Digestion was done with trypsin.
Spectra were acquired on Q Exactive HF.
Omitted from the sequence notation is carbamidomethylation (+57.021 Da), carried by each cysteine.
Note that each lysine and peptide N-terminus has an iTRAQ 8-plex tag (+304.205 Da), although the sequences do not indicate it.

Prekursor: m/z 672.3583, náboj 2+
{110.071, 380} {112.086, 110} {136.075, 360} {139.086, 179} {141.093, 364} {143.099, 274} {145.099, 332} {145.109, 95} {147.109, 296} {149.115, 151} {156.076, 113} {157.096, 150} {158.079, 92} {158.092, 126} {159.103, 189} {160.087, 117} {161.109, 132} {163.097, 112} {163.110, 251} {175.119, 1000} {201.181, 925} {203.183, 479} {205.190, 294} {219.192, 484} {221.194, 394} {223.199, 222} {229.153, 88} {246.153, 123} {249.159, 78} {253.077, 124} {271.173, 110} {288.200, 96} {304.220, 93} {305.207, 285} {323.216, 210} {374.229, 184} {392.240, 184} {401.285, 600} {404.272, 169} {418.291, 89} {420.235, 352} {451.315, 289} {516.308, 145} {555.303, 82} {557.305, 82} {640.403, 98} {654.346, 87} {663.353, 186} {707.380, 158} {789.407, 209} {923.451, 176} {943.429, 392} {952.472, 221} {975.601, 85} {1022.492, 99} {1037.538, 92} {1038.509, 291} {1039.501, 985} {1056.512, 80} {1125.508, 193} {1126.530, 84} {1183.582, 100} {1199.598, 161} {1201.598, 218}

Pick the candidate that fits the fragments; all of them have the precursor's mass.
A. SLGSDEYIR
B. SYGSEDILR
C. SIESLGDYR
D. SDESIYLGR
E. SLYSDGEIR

Pick B, SYGSEDILR. Number of matched b and y ions: 5 for A, 10 for B, 3 for C, 3 for D and 5 for E.

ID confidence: 0.99
What each peak is: R-NH3 immonium (112.086), Y immonium (136.075), y1-NH3+ (158.092), y1+ (175.119), y2-NH3+ (271.173), y2+ (288.200), b1+ (392.240), y3+ (401.285), y4+ (516.308), b2+ (555.303), precursor-H2O++ (663.353), y7+ (789.407), b6+ (943.429), y8+ (952.472), b7-H2O+ (1038.509), b7+ (1056.512)